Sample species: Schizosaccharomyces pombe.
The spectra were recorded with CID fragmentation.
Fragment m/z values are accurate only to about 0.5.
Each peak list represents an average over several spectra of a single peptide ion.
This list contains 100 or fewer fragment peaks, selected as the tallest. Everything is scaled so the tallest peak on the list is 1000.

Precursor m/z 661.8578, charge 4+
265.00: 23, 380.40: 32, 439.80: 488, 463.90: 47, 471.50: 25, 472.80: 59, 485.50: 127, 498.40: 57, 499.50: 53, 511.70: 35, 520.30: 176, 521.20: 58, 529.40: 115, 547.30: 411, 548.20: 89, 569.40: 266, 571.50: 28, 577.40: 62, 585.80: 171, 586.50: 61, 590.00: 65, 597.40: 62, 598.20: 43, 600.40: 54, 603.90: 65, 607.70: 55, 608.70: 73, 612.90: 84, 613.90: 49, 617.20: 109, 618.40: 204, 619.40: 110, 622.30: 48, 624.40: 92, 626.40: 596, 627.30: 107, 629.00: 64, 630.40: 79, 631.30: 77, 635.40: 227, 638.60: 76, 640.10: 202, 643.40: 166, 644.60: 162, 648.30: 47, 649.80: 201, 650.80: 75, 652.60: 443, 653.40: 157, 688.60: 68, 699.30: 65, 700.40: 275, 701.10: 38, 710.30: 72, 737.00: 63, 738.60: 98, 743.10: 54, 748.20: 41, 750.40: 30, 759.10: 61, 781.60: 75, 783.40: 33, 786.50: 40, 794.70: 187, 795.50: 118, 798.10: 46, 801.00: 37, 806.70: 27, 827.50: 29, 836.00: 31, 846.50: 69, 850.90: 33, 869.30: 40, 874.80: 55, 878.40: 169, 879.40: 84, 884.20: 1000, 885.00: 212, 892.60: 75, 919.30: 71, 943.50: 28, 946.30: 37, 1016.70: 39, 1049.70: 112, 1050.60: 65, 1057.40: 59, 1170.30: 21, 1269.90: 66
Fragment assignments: y5 547.30, y6 618.40, y8 878.40, y8++ 439.80, y12++ 624.40, y13++ 688.60, y15++ 794.70, b10++ 585.80, b11 1269.90, b16++ 884.20, b19++ 1049.70, b19+++ 700.40, y6-H2O 600.40, b11-H2O++ 626.40, b9++ or y5-H2O 529.40, b11++ or y18+++ 635.40, y5 isotope 548.20, y6 isotope 619.40, y8 isotope 879.40
Rank 1: RPYPLDTTLIVKPSGQPYAPSTSR
Certainty: 99%
Could also be: -
Mods: none
Formula: C119H190N32O36
Calculated monoisotopic mass: 2643.4021 Da
Cleavages seen: 7 of 23
Protein: TATA-binding protein-associated factor mot1 (mot1, O43065)
Organism: Schizosaccharomyces pombe
Order taken from the database: R1-L9, P13-Q16, P17-Y18, P20-R24